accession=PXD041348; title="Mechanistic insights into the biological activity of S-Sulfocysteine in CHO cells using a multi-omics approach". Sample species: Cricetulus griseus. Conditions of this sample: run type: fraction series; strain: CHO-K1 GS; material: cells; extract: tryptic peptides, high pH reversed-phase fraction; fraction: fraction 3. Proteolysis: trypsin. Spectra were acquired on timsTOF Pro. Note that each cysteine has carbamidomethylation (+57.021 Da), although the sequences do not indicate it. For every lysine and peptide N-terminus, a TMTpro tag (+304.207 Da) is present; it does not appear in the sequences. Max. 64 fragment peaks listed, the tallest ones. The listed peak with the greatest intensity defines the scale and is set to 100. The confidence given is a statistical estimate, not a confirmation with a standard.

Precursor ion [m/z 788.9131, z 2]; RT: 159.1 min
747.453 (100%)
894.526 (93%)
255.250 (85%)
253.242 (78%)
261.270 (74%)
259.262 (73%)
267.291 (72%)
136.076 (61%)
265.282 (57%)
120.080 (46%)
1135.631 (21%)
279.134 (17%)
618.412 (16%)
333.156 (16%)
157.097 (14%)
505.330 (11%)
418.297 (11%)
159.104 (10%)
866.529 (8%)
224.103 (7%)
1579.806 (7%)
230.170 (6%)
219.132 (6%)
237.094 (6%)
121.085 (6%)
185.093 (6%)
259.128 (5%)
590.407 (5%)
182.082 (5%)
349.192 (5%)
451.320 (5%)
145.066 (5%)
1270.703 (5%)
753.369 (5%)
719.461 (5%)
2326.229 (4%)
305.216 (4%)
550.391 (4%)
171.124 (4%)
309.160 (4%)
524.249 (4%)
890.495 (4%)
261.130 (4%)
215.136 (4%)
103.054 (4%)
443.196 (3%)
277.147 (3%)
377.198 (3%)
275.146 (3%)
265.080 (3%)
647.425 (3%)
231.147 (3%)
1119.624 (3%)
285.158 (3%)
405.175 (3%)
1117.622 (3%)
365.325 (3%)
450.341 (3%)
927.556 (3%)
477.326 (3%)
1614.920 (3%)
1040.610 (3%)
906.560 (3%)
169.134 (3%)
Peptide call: LSLEFPSGYPY
Reliability: firm
Modifications: only the fixed ones
Theoretical neutral mass: 1575.8146 Da
Intensity explained: 39%
Cleavages seen: 8 of 10
Cleavage: one end was not made by the enzyme
Peak assignments: [(120.080, "immonium F"), (121.085, "immonium F iso1"), (136.076, "immonium Y"), (182.082, "y_1"), (279.134, "y_2"), (305.216, "intact tag"), (405.175, "int(PSGY)"), (418.297, "b_1"), (505.330, "b_2"), (618.412, "b_3"), (719.461, "a_4"), (747.453, "b_4"), (866.529, "a_5"), (894.526, "b_5"), (1117.622, "b_8-H2O"), (1135.631, "b_8")]